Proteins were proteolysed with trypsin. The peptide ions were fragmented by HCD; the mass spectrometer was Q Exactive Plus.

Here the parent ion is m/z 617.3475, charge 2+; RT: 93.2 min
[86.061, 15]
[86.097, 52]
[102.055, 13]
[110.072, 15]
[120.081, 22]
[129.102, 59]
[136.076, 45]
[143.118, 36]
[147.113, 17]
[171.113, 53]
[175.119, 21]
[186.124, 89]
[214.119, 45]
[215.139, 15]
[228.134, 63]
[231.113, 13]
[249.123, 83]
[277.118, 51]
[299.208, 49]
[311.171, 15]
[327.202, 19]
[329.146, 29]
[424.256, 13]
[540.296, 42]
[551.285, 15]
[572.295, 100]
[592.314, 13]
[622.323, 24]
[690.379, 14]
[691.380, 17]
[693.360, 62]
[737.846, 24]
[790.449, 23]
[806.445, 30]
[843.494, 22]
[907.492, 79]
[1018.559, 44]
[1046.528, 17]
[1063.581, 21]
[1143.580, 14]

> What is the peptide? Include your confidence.
- VAGVTIAAGM(+15.99)VTK (confidence 99%)

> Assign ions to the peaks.
86.097 [imm(L/I)], 129.102 [y1-H2O], 143.118 [a2], 147.113 [y1], 171.113 [b2], 228.134 [b3], 299.208 [a4], 327.202 [b4], 551.285 [y5], 622.323 [y6], 693.360 [y7], 806.445 [y8], 843.494 [y9-CH4SO], 907.492 [y9], 1063.581 [y11]